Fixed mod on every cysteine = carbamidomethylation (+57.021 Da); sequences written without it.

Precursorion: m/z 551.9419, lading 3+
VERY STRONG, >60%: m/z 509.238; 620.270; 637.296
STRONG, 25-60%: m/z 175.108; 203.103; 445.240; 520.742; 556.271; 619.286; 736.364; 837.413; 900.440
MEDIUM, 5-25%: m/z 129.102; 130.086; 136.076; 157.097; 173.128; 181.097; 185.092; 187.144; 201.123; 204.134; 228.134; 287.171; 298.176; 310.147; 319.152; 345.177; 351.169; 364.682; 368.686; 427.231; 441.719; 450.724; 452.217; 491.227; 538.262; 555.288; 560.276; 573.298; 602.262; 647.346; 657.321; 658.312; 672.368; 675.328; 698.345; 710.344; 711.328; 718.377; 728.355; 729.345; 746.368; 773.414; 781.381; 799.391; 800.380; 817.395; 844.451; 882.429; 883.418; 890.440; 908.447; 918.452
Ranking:
- TTLNSGTAATVQGTM[+15.9949]GK, near certain, 99%
Elemental formula: C66H116N20O27S
Monoisotopic mass: 1652.8039 Da
Precursor error: -0.0 ppm
Matched intensity: 79%
Observed mass: 1652.804 Da
Order not shown by the fragments: L3-T7, G16-K17
Marked peaks:
ion	m/z
y1-H2O	129.102
y1-NH3	130.086
internal TV-CO	173.128
a2	175.108
b2-H2O	185.092
internal TV	201.123
b2	203.103
y2	204.134
internal LN	228.134
y3-CH4SO	287.171
b3-H2O	298.176
y6-H2O 2+	310.147
y6 2+	319.152
internal TAAT	345.177
y3	351.169
y7 2+	368.686
y5-CH4SO	445.240
y4	452.217
y5-H2O	491.227
y5	509.238
b6-H2O	556.271
y12-H2O 2+	560.276
y6-CH4SO	573.298
y6-H2O	619.286
y6-NH3	620.270
y6	637.296
b7-H2O	657.321
y7-CH4SO	672.368
b7	675.328
b8-H2O	728.355
b8-NH3	729.345
y7	736.364
b8	746.368
y8-CH4SO	773.414
b9-H2O	799.391
b9-NH3	800.380
y8	837.413
y9-CH4SO	844.451
y9-H2O	890.440
b10-H2O	900.440
y9	908.447
b10	918.452

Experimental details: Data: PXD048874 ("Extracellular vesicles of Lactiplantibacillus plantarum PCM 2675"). Proteins carried in extracellular vesicles of the probiotic Lactiplantibacillus plantarum PCM 2675 were identified by shotgun proteomics. Vesicles were isolated from cells grown on MRS agar, and two biological replicates were analysed; there is no comparison group in this dataset. Conditions of this sample: organism: Lactiplantibacillus plantarum; strain: PCM 2675; material: extracellular vesicles; medium: MRS agar. Protease used: trypsin. Mass spectrometer used: Q Exactive HF.